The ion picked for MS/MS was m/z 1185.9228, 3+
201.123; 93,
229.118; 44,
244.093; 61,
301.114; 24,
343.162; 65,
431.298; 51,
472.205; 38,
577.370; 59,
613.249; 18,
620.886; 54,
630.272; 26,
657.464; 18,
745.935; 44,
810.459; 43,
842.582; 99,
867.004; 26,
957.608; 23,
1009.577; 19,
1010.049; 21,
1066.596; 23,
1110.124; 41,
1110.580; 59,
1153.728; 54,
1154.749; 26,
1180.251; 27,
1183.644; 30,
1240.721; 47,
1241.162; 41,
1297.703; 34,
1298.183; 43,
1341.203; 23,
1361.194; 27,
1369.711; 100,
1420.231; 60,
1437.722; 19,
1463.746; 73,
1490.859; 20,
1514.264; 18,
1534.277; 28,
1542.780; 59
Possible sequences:
  DINEGTSTGSNNFSNGDIIESYSPVDGKLIGKVK, probability 99%
Calculated mass: 3554.7377 Da
Error: +2.5 ppm
Matched intensity: 80%
Bond coverage: 20 of 33
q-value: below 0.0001
Protein match: aldehyde dehydrogenase (NAD(+)) (Celly_1128, F0RFK8)
Protein's organism: Cellulophaga lytica
Order not fixed by the main ion series: D1-I2, S10-N12, F13-S14, G16-I18, S21-Y22, P24-V25, G27-K28, G31-K34
Assignments:
  431.298 y4
  657.464 y6
  842.582 y8
  957.608 y9
  1153.728 y11
  577.370 y11^2
  620.886 y12^2
  1490.859 y14
  745.935 y14^2
  810.459 y15^2
  867.004 y16^2
  1009.577 y19^2
  1066.596 y20^2
  1183.644 y22^2
  1341.203 y25^2
  1369.711 y26^2
  1420.231 y27^2
  1463.746 y28^2
  1514.264 y29^2
  1542.780 y30^2
  229.118 b2
  343.162 b3
  472.205 b4
  630.272 b6
  1361.194 y26-NH3^2
  1534.277 y30-NH3^2
  613.249 b6-NH3
  201.123 a2
  1180.251 prec-NH3^3
  244.093 internal NE
  301.114 internal NEG

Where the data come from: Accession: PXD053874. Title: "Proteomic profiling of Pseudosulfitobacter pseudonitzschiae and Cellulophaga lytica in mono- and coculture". Species in the dataset: Cellulophaga lytica and Pseudosulfitobacter pseudonitzschiae. Sample details: material: cells from agar colonies; medium: RMAR agar (1.2% agar). The proteins had been digested by trypsin. MS/MS on Orbitrap Exploris 480, fragmentation by HCD.